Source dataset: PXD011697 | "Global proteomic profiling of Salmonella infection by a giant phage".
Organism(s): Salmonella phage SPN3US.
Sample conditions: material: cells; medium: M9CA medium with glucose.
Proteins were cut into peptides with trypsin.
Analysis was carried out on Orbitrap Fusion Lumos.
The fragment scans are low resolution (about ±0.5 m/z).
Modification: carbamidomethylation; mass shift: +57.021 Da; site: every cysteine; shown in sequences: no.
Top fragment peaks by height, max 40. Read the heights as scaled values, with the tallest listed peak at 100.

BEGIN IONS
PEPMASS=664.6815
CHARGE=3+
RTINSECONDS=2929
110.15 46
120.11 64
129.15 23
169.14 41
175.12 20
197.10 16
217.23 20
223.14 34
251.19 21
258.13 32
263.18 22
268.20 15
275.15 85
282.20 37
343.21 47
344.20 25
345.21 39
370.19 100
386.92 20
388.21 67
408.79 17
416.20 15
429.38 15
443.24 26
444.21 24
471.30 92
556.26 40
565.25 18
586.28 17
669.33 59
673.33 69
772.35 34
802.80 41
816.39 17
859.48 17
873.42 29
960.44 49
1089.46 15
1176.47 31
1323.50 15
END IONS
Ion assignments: 175.12 y1 +R, 343.21 y3 +PA, 471.30 y4 +K, 586.28 y5 +D, 673.33 y6 +S, 772.35 y7 +V, 873.42 y8 +T, 960.44 y9 +S, 1089.46 y10 +E, 1176.47 y11 +S, 1323.50 y12 +F, 802.80 y15++ +PAI, 859.48 y16++ +I, 275.15 b2 +HH, 388.21 b3 +I, 556.26 b5 +PA, 669.33 b6 +I, 816.39 b7 +F, 408.79 b7++, 345.21 b9+++ +SE, 129.15 b2-H2O++, 370.19 b3-H2O, 443.24 b8-H2O++, 386.92 y7++ or y11-H2O+++, 110.15 imm(H), 120.11 imm(F)
Putative IDs: {"HHIPAIFSESTVSDKPAR": 0.99}
Modifications: none
Formula: C88H138N26O27
Calculated monoisotopic mass: 1991.0225 Da
Precursor error: +0.1 ppm
Cleavages seen: 14 of 17
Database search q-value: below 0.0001
Measured neutral mass: 1991.023 Da
Order not fixed by the main ion series: P4-A5, P16-A17